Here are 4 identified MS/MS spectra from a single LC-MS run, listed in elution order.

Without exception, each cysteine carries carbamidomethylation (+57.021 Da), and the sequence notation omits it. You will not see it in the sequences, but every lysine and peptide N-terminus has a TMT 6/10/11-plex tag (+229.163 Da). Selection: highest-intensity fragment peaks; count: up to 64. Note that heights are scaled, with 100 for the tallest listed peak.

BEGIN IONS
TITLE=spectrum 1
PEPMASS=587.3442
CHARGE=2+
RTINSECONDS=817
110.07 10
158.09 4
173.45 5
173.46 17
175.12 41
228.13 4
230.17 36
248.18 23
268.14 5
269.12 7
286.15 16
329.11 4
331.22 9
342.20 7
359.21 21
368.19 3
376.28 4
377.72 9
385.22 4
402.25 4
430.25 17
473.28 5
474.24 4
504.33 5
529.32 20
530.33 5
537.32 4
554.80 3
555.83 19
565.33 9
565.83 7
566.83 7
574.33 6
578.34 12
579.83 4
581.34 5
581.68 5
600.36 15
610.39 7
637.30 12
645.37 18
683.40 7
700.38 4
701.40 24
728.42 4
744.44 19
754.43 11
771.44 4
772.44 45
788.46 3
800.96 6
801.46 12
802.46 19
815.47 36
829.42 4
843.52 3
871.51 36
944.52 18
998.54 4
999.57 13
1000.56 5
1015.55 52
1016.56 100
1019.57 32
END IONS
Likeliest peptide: EAVATAVQR
How sure: secure, 99%
Next best: -
Peaks accounted for:
y1-NH3	158.09
y1	175.12
int VQ	228.13
tag ion	230.17
y2-NH3	286.15
a1	331.22
b1	359.21
y3-NH3	385.22
a2	402.25
b2	430.25
y4	473.28
b3	529.32
y5	574.33
prec-H2O²⁺	578.34
b4	600.36
y6	645.37
b5-H2O	683.40
b5	701.40
y7	744.44
b6-H2O	754.43
b6	772.44
y8	815.47
a7	843.52
b7	871.51
b8	999.57

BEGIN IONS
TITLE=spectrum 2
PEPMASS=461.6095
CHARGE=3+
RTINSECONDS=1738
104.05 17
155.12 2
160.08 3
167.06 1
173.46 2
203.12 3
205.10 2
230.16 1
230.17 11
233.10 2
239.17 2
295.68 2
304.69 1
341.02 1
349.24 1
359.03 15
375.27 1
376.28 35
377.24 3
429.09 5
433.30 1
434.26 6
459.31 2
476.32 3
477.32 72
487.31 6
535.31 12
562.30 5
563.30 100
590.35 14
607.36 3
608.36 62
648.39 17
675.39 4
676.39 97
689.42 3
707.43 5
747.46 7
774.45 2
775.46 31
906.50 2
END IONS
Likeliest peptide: FGELVMTK
How sure: secure, 99%
Next best: -
Peaks accounted for:
immonium M	104.05
int MT-CO	205.10
y2-H2O²⁺	230.16
tag ion	230.17
int MT	233.10
y2²⁺	239.17
y3-H2O²⁺	295.68
y3²⁺	304.69
a1	349.24
y1	376.28
b1	377.24
b2	434.26
y2-H2O	459.31
y2	477.32
a3	535.31
b3	563.30
y3-H2O	590.35
y3	608.36
a4	648.39
b4	676.39
y4-H2O	689.42
y4	707.43
a5	747.46
b5	775.46
b6	906.50

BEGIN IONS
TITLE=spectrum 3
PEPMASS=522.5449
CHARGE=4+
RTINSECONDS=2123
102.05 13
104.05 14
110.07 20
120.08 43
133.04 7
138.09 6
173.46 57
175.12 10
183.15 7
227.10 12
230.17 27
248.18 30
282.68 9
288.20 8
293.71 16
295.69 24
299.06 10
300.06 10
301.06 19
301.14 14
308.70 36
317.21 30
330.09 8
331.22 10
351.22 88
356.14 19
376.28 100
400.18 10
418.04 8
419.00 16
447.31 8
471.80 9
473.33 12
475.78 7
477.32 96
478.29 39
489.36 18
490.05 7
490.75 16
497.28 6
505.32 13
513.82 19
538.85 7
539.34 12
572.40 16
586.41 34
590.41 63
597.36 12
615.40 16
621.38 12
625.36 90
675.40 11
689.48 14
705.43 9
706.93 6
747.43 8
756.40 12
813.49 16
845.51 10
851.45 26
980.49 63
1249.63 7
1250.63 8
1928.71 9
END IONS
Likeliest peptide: TFFPEEISSMVLTK
How sure: secure, 99%
Next best: -
Peaks accounted for:
immonium E	102.05
immonium M	104.05
immonium F	120.08
int PE	227.10
tag ion	230.17
b1	331.22
int PEE	356.14
y1	376.28
y2	477.32
b2	478.29
y3-H2O	572.40
y3	590.41
a3	597.36
b3	625.36
y4	689.48
b5	851.45
b6	980.49
b9-H2O	1249.63
b9-H2O M+1	1250.63

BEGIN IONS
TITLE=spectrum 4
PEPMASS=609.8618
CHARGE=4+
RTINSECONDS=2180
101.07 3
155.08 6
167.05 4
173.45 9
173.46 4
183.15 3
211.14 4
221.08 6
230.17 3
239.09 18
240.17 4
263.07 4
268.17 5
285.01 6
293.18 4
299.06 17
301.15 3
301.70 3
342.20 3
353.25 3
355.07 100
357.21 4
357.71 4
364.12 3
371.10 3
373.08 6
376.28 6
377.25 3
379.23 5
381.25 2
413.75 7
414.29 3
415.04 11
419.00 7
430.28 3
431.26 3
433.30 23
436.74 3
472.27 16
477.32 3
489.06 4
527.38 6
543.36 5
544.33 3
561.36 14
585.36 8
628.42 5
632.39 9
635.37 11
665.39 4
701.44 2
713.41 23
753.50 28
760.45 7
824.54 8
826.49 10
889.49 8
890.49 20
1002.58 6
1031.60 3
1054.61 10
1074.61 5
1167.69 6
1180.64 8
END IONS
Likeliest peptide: GANIQLLDLPGIIEGAAQGK
How sure: secure, 99%
Next best: -
Peaks accounted for:
immonium Q	101.07
tag ion	230.17
int LPG	268.17
int LLD	342.20
y1	376.28
int LPGI	381.25
y2	433.30
y7-NH3²⁺	436.74
b3	472.27
y3-NH3	544.33
y3	561.36
b4	585.36
y4	632.39
y11²⁺	635.37
b5	713.41
y6	760.45
b6	826.49
y7	889.49
y8	1002.58
b8	1054.61
b9	1167.69

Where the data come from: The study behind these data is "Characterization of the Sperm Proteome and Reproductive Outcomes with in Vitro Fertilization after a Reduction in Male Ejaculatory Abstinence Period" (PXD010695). The analysed material came from Homo sapiens. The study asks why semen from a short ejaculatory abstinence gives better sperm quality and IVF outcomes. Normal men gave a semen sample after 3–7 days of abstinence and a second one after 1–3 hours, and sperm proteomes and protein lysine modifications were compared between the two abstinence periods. Protease for the digest: trypsin. Mass spectrometer: Orbitrap Fusion. Fragmentation method: HCD.